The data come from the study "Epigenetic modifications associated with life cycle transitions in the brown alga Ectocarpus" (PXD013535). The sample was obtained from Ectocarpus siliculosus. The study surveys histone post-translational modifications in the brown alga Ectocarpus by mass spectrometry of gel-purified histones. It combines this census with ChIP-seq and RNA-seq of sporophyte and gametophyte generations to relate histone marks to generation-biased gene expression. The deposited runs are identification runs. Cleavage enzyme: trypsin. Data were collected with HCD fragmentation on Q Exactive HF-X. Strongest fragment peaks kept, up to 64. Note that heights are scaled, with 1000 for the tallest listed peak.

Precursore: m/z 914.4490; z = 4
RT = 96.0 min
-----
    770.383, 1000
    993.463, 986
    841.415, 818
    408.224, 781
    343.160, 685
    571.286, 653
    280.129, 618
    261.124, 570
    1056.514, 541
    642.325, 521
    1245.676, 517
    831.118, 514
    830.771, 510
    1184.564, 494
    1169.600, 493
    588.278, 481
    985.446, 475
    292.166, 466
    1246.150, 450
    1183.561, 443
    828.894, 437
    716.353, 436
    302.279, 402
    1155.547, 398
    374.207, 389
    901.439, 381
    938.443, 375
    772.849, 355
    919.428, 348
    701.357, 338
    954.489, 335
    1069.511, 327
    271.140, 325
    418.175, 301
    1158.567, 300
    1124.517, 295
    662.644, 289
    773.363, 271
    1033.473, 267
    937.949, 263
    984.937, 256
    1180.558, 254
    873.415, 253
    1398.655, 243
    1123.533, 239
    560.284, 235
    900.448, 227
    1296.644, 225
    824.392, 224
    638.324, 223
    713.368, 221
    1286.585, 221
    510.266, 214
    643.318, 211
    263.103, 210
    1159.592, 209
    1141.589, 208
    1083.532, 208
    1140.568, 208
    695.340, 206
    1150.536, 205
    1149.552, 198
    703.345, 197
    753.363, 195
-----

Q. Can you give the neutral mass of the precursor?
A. Multiplying (m/z − 1.00728) by 4 gives a neutral mass of 3653.767 Da.

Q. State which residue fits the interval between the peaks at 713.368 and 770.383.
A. With a residue mass of 57.021, glycine (G) matches the gap of 57.015.

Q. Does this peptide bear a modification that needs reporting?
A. Yes. On the peptide: oxidation on M4 and oxidation on M9.

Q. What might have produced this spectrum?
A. AAQM[Oxidation]GILAM[Oxidation]MVHEQLSNQPYIINDLAGAAYKFN, highly likely / AAQM[Oxidation]GILAMM[Oxidation]VHEQLSNQPYIINDLAGAAYKFN, less likely
Positional isomers that this scan does not fully resolve.

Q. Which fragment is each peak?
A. 770.383 is y7+, 993.463 is b18++, 841.415 is y8+, 408.224 is y3+, 343.160 is internal-IND, 571.286 is y4+, 280.129 is y2+, 261.124 is internal-PY, 642.325 is y5+, 1184.564 is y11+ isotope, 588.278 is b6+, 985.446 is b18-NH3++ isotope, 292.166 is internal-YK, 1183.561 is y11+, 828.894 is b15++, 374.207 is internal-PYI, 901.439 is b9-H2O+, 919.428 is b9+, 701.357 is b7+, 954.489 is y9+, 1069.511 is y10+, 271.140 is b3+, 418.175 is b4+, 1033.473 is b19-NH3++, 984.937 is b18-NH3++, 1398.655 is b25-H2O++, 1123.533 is b20++, 560.284 is a6+, 1296.644 is y12+, 824.392 is y8-NH3+, 713.368 is y6+, 1286.585 is b12+, 510.266 is internal-AYKF, 263.103 is y2-NH3+, 1149.552 is b11+, 753.363 is y7-NH3+